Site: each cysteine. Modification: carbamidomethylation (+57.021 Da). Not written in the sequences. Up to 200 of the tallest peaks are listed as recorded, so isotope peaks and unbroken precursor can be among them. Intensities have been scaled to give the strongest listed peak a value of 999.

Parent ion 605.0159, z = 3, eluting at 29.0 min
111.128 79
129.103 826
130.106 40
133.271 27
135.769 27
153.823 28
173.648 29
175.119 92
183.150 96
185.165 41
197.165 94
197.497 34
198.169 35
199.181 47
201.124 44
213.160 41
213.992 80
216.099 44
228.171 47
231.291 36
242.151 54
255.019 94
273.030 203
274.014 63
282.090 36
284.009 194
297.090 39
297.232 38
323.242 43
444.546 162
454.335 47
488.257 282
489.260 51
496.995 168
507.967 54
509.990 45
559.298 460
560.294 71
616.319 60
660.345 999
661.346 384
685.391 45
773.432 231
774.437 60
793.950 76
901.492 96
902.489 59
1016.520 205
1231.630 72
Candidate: KVLLQSKDQITAGNAAR - 0.99
Modified residues: none
Share of listed intensity explained: 55%
Source protein: Bifunctional phosphoribosylaminoimidazole carboxylase/phosphoribosylaminoimidazole succinocarboxamide synthetase (PAICS, P22234)
Location: 30-46
Measured neutral mass: 1812.026 Da
Order not shown by the fragments: K1-V2, S6-K7, G13-A16
Marked peaks:
ion	m/z
y1 +R	175.12
y5	488.26
y6 +A	559.30
y7 +T	660.35
y8 +I	773.43
y9 +Q	901.49
y10 +D	1016.52
y12 +SK	1231.63
y12++	616.32
b2 +KV	228.17
b4 +LL	454.34
b3-H2O	323.24
internal VL-CO	185.17
internal VL	213.16
internal QS	216.10
internal LQ	242.15
y5 13C	489.26
y7 13C	661.35
y8 13C	774.44
y9 13C	902.49

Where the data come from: The material is from Homo sapiens. MS/MS fragmentation: HCD.